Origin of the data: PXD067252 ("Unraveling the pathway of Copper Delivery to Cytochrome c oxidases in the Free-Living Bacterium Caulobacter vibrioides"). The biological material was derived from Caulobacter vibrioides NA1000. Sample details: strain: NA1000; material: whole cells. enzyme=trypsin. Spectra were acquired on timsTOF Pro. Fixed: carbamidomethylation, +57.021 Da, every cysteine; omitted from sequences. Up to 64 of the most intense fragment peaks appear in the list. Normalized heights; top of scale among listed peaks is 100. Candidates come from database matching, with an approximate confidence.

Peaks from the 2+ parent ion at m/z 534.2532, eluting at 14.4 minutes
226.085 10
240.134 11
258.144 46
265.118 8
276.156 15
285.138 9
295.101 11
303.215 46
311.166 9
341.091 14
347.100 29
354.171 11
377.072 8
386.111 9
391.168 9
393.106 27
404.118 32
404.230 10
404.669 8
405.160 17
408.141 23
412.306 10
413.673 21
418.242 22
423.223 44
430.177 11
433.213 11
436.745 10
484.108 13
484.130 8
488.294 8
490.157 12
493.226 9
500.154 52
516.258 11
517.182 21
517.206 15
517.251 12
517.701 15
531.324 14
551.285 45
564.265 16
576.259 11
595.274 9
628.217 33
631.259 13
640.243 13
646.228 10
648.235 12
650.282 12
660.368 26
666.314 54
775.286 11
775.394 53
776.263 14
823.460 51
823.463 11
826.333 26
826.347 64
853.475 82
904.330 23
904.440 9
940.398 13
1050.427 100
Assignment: YEDEIN[Deamidated]KR
Match confidence: highly likely, 90%
Precursor mass error: -1.2 ppm
Matched intensity: 14%
Backbone bonds with an ion: 6 of 7
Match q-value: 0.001
Stretches of unproven order: K7-R8
Explained peaks: y2 at 303.215, y3 at 418.242, y4 at 531.324, y5 at 660.368, y6 at 775.394, y7 at 904.440, b3 at 408.141, a2 at 265.118